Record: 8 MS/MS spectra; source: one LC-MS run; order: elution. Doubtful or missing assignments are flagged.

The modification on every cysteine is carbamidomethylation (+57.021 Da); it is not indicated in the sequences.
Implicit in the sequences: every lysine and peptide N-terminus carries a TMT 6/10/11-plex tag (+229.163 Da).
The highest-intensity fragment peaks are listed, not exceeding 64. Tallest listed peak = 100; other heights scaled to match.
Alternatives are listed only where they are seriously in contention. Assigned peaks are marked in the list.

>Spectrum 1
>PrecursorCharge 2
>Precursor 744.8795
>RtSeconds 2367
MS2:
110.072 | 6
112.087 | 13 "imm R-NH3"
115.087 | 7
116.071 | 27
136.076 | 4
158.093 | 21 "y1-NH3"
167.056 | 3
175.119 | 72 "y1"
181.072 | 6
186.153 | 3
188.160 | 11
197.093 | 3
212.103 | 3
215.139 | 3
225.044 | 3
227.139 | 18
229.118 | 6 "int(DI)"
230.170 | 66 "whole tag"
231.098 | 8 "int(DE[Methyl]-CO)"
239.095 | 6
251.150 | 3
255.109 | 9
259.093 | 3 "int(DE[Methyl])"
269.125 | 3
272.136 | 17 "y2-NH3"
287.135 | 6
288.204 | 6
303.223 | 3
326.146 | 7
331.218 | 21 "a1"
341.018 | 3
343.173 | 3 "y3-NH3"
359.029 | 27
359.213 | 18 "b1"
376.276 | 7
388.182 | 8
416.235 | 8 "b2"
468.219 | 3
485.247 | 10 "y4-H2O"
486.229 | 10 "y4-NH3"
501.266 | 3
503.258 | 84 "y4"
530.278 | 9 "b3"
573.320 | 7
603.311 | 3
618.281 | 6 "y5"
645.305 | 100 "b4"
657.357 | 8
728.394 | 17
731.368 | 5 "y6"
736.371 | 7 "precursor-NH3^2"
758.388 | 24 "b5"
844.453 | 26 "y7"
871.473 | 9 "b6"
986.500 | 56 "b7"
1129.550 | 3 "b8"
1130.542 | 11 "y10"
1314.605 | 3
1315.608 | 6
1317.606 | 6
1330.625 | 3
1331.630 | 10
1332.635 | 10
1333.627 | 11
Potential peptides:
1) EGNDILDE[Methyl]ANR - good
Error: +1.7 ppm | Share of listed intensity explained: 69% | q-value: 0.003 | Precursor neutral mass: 1487.744 Da

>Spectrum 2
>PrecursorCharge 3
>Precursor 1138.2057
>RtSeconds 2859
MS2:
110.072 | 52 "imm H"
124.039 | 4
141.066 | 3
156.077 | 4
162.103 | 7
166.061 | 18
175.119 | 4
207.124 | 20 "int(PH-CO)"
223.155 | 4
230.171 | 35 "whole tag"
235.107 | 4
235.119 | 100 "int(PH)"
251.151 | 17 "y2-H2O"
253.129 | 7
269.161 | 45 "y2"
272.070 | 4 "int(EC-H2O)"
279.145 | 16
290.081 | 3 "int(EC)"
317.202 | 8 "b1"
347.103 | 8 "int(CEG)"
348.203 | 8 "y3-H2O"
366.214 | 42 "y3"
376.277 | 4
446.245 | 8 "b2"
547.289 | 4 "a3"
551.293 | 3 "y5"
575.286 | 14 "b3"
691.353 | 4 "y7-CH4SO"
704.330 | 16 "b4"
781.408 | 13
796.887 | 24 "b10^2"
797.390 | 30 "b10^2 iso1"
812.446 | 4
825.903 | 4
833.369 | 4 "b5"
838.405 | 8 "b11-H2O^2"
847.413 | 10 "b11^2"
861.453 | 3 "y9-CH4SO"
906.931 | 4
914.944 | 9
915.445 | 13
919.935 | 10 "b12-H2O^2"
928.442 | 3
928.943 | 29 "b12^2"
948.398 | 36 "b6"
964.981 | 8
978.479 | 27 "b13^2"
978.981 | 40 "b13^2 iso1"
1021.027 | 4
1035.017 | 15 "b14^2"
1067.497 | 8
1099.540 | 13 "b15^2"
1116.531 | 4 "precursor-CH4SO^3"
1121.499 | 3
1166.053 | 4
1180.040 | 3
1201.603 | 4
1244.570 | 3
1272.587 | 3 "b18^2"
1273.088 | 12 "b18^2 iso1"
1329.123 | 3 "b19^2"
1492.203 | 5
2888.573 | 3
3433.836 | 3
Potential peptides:
1) SEEEEDATKDTYVIECEGIGM[Oxidation]ANPHL with an M+1 precursor - firm
Share of listed intensity explained: 79% | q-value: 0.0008 | Precursor neutral mass: 3411.595 Da (M+1 peak)

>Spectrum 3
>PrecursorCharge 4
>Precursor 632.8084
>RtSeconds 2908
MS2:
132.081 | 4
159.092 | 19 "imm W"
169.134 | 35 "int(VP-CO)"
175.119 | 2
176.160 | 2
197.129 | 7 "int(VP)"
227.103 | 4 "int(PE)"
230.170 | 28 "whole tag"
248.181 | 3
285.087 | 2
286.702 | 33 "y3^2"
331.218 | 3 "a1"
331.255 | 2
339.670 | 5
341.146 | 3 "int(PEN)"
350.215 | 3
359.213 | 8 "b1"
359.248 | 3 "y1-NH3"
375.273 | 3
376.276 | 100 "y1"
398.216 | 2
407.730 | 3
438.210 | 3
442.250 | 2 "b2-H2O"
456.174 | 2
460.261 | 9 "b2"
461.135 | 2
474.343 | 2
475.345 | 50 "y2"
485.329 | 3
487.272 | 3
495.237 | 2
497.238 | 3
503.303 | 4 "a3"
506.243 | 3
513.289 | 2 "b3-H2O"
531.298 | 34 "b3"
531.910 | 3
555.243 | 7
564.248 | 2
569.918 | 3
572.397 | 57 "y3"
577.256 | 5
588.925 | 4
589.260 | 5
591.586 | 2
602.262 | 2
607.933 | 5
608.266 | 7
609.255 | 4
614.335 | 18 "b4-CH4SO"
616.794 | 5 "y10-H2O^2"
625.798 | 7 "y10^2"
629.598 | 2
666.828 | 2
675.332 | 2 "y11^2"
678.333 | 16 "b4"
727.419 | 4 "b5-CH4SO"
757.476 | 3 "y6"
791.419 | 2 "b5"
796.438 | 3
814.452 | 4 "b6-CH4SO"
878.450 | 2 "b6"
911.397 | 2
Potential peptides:
1) ETAM[Oxidation]LSWDVPENDGGAPVK and a calcium ion in place of two protons (+37.947 Da), position not fixed by the fragments - good
Precursor neutral mass: 2527.204 Da

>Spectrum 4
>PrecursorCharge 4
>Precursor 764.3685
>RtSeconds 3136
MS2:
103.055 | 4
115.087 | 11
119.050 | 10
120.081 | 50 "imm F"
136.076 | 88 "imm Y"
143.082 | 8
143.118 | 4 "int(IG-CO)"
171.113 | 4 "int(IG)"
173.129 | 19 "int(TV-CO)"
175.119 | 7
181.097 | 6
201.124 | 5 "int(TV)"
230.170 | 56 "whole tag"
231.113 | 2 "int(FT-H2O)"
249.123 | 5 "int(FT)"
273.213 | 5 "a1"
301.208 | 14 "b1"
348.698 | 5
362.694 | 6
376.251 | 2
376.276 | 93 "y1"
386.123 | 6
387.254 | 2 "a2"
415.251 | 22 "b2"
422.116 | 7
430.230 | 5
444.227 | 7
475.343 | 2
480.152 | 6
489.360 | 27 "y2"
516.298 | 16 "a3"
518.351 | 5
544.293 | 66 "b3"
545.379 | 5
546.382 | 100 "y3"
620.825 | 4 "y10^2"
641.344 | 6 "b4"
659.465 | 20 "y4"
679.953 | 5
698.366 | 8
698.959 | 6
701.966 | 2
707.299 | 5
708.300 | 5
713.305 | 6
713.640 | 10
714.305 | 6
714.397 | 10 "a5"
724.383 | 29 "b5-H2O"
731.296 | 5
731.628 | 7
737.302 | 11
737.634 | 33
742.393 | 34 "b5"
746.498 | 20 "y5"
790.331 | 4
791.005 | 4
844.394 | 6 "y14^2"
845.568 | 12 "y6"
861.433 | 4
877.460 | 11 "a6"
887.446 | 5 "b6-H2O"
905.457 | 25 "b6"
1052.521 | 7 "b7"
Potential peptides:
1) ANEPTYFTVDCSEAGQGDVSIGIK, carrying a calcium ion in place of two protons (+37.947 Da) at an undetermined site - good
Precursor neutral mass: 3053.445 Da

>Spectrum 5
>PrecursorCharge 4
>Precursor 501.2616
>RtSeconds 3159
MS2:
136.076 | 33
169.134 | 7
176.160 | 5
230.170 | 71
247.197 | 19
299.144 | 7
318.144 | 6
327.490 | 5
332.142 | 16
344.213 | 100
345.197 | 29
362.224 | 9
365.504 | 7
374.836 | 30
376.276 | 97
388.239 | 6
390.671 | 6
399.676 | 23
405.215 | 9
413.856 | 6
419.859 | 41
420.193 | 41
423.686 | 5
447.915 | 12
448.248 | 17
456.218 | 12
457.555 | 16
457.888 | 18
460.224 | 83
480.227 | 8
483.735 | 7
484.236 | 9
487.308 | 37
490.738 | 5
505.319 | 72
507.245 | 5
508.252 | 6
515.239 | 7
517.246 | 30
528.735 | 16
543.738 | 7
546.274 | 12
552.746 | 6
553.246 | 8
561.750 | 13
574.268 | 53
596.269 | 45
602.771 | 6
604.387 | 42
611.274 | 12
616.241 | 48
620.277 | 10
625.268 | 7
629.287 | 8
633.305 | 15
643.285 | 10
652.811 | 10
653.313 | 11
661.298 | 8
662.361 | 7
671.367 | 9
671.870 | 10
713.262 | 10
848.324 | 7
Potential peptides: not identified
Precursor neutral mass: 2001.017 Da

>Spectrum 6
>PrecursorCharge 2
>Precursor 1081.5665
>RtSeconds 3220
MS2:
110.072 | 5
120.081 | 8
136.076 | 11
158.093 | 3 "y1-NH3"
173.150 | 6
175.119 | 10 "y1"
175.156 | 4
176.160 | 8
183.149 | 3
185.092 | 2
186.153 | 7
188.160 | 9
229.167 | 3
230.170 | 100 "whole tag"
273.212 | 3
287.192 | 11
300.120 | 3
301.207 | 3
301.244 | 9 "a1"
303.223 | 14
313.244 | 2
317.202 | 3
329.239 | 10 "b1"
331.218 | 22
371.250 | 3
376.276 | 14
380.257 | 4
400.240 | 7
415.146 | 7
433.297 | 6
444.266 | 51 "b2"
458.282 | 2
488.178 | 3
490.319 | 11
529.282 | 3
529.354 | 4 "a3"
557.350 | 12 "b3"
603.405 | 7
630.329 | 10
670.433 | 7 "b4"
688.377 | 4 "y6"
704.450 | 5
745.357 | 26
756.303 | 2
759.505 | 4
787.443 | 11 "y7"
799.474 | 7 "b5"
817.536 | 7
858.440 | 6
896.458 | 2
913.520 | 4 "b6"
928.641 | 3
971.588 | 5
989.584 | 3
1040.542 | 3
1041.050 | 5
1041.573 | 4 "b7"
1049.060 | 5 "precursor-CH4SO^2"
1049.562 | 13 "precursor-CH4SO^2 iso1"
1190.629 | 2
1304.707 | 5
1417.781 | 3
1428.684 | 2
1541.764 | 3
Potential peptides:
1) VDILENQAM[Oxidation]DVSNQLAR with an M+1 precursor - firm
Share of listed intensity explained: 47% | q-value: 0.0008 | Precursor neutral mass: 2161.118 Da (M+1 peak)

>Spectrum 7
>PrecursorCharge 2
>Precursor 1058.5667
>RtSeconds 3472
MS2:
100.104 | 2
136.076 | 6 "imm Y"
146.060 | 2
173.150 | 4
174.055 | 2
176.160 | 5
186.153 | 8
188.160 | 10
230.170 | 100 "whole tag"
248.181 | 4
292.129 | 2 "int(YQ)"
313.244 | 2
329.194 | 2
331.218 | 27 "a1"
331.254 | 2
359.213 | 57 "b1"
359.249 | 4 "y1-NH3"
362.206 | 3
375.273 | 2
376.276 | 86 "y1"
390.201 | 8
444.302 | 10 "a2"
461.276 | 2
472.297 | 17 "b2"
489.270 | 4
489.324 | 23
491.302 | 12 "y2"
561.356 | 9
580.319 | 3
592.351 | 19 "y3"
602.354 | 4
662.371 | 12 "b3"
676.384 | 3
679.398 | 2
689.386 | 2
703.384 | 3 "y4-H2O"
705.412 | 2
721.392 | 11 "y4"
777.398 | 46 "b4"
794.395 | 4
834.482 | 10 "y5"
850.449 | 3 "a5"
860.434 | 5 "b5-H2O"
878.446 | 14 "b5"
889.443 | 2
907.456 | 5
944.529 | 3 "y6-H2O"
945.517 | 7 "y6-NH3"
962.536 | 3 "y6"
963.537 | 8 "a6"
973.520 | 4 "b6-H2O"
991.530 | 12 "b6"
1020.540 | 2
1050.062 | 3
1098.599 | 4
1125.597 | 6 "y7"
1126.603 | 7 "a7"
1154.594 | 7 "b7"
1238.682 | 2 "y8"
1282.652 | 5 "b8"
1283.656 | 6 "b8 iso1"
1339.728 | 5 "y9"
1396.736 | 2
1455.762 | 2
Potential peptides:
1) ELW[Trp->Kynurenin]DTLYQLETDK - good
Error: +2.2 ppm | Share of listed intensity explained: 80% | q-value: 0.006 | Precursor neutral mass: 2115.119 Da

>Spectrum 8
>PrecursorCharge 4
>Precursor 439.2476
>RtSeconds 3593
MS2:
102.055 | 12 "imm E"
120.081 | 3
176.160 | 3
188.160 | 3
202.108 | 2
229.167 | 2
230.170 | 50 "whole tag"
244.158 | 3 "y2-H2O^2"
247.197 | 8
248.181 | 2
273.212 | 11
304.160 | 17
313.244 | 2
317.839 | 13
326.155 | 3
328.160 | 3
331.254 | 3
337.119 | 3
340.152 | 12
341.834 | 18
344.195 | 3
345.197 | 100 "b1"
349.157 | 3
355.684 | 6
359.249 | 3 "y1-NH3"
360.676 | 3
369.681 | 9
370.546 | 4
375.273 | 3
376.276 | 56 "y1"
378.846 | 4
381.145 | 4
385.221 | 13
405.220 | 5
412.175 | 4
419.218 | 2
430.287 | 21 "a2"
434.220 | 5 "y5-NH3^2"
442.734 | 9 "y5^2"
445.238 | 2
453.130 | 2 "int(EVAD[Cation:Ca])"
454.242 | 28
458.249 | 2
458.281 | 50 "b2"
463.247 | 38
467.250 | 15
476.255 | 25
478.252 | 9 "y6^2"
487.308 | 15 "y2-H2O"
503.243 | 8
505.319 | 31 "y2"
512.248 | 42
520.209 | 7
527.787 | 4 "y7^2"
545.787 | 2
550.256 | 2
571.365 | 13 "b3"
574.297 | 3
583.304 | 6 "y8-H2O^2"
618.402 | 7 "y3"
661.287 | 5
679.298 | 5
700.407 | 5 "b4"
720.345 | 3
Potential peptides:
1) DLLEVADILEK, carrying a calcium ion in place of two protons (+37.947 Da) at an undetermined site - good
Precursor neutral mass: 1752.961 Da

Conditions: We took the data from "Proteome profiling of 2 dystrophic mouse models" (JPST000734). The sample analysed here came from Mus musculus. Sample details: strain: C57BL/6 background; material: tibialis anterior muscle; health: mixed: healthy and Duchenne muscular dystrophy models; time: 80 weeks of age; multiplexed genotypes: wild type, mdx, mdx52 (3 mice each); fraction: IEF fraction 12. Proteins were subjected to digestion with trypsin. The instrument was Q Exactive, and the fragmentation method was HCD.